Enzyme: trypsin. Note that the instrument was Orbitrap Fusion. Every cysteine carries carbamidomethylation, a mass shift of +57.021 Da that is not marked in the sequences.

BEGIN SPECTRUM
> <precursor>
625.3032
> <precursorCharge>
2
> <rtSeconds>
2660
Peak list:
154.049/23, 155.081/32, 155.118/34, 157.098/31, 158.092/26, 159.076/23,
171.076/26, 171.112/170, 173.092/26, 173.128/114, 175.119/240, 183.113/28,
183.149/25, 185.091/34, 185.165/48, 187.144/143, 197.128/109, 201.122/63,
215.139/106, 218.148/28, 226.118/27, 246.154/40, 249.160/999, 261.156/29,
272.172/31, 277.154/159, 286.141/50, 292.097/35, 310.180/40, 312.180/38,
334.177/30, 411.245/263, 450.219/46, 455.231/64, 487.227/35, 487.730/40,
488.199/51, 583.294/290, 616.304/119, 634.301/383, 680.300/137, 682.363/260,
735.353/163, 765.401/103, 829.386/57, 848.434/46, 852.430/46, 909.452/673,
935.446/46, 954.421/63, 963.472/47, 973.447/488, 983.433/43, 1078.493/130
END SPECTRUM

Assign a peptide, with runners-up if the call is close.
* YIGSM(+15.99)VGDVHR	0.99

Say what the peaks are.
- a(2), 249.160
- y(9)-CH4SO, 909.452
- y(9), 973.447
- y(5), 583.294
- y(3), 411.245
- y(6), 682.363
- y(1), 175.119
- internal IG, 171.112
- b(2), 277.154
- precursor-H2O++, 616.304
- y(7)-CH4SO, 765.401
- y(9)-CH4SO++, 455.231
- y(8)-CH4SO, 852.430
- y(9)++ 13C, 487.730
- y(2), 312.180
- internal GSM(+15.99), 292.097
- y(9)++, 487.227
- internal VG, 157.098
- b(3), 334.177
- y(1)-NH3, 158.092

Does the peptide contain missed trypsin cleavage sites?
There are none.